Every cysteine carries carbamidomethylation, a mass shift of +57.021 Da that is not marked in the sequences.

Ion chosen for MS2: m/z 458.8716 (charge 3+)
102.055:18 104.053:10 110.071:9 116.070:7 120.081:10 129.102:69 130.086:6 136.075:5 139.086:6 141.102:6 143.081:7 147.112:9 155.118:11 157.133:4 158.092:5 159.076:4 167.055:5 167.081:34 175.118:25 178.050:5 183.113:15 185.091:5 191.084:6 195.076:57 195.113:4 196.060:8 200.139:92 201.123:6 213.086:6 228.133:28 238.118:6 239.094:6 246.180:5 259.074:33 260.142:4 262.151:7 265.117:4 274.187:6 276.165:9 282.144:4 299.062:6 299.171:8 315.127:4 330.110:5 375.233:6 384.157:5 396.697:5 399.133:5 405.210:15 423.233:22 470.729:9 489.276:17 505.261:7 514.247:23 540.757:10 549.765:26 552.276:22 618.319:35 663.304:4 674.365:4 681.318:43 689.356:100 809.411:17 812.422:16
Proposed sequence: EM(+15.99)ASMKEEFTR
Estimated confidence: confident, 99%
Mods: oxidation on M2 | Formula: C56H91N15O21S2 | Monoisotopic mass: 1373.5955 Da | Intensity explained: 33% | Cleavages seen: 9 of 10 | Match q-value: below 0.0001 | From protein: Myosin-7 (MYH7, P12883) | Position in protein: 848-858 | Measured neutral mass: 1373.593 Da | Stretches of unproven order: E1-M2
Annotation: 102.06 -> a(1) | 104.05 -> Imm-M | 120.08 -> Imm-F | 158.09 -> y(1)-17 | 175.12 -> y(1) | 213.09 -> b(2)-64 | 259.07 -> b(2)-18 | 276.17 -> y(2) | 330.11 -> b(3)-18 | 396.70 -> y(6)-17^2 | 405.21 -> y(6)^2 | 423.23 -> y(3) | 470.73 -> y(7)^2 | 514.25 -> y(8)^2 | 540.76 -> y(9)-18^2 | 549.77 -> y(9)^2 | 552.28 -> y(4) | 663.30 -> y(5)-18 | 681.32 -> y(5) | 809.41 -> y(6)
Further peaks fit a co-eluting peptide: NLAENISR, charge 2, m/z 458.75; its peaks: 228.13 -> b(2) | 262.15 -> y(2) | 299.17 -> b(3) | 375.23 -> y(3) | 489.28 -> y(4) | 618.32 -> y(5) | 689.36 -> y(6)

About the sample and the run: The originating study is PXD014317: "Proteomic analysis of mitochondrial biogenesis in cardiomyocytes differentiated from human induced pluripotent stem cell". Species listed for the study: Homo sapiens and Mus musculus. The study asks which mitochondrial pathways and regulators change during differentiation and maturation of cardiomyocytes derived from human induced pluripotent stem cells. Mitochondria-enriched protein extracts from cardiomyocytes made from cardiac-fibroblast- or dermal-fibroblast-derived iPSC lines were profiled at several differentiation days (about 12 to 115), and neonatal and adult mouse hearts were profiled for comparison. Recorded for this sample: material: iPSC-derived cardiomyocytes; time: day 105 of differentiation; extract: mitochondria-enriched protein extract. The digestion used trypsin. Spectra were acquired on Q Exactive.